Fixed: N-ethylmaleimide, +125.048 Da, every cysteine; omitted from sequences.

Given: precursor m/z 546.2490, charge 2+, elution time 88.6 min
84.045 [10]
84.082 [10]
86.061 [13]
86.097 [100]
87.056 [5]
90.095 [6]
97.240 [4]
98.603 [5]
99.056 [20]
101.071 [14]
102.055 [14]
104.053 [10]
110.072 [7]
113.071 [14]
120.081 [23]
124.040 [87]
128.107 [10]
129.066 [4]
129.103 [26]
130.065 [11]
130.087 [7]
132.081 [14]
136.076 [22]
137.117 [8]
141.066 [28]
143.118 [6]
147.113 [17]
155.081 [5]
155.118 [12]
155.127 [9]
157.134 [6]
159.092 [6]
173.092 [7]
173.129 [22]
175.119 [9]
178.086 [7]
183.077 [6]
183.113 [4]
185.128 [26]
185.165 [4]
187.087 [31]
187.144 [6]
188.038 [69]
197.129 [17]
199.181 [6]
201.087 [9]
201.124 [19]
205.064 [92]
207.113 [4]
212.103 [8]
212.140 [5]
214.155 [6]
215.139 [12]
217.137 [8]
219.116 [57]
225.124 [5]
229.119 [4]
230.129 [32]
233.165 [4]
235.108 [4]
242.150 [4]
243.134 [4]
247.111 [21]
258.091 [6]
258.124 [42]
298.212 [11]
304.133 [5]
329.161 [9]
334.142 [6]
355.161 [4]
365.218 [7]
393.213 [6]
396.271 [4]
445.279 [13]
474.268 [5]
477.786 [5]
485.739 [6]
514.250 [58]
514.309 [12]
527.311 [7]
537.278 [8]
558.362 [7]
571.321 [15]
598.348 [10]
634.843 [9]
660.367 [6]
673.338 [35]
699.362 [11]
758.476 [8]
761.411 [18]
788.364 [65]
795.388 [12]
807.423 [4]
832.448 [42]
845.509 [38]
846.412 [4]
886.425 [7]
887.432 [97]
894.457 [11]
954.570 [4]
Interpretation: GM[Oxidation]VDCFIR[Label:13C(6)15N(4)]
Confidence in the match: 99%
Modified residues: oxidation on M2 and a heavy SILAC label on R8
Calculated mass: 1090.4815 Da
Mass error: +1.8 ppm
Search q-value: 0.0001
Protein: ADP,ATP carrier protein (sesB, Q26365)
Position in protein: 68-75
Organism: Drosophila melanogaster
What each peak is: 185.13 is y1 | 298.21 is y2 | 445.28 is y3 | 673.34 is y4 | 788.36 is y5 | 887.43 is y6 | 205.06 is b2 | 304.13 is b3 | 141.07 is b2-64 | 355.16 is b4-64 | 514.25 is precursor-64^2 | 86.10 is immonium L/I | 104.05 is immonium M | 120.08 is immonium F

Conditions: Source organism: Drosophila melanogaster. The digesting enzyme was trypsin. Spectra from Q Exactive Plus, fragmentation method HCD.